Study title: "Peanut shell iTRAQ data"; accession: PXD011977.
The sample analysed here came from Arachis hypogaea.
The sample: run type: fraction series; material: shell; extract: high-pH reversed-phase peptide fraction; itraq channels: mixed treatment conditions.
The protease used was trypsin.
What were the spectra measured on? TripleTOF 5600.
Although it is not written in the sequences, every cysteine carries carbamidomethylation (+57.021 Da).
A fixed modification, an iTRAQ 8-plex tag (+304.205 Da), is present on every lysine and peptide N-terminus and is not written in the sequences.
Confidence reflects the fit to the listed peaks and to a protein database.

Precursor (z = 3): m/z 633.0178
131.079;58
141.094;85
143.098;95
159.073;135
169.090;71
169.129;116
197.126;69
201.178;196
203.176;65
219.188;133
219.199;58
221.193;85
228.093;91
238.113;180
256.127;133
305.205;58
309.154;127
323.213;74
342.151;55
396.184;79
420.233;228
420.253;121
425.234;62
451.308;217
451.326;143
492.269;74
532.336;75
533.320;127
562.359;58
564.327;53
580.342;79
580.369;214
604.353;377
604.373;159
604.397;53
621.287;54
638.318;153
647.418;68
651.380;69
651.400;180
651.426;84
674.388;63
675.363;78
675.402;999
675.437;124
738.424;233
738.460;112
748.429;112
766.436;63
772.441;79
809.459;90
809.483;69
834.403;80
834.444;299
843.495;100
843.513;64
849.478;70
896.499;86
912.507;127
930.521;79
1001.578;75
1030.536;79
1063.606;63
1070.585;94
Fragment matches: 451.326 [y1]; 580.369 [y2]; 651.400 [y3]; 738.424 [y4]; 809.459 [y5]; 896.499 [y6]; 420.233 [b1]; 533.320 [b2]; 604.353 [b3]; 675.402 [b4]; 772.441 [b5]; 843.495 [b6]; 930.521 [b7]; 562.359 [y2-H2O]; 912.507 [b7-H2O]; 1070.585 [b9-H2O]; 256.127 [int PAS]
Assignment: DIAAPASASASAEK
P(correct): 0.99
Close rivals: none found
Matched intensity: 43%
Cleavages seen: 13 of 13
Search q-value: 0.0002
Neutral mass: 1896.032 Da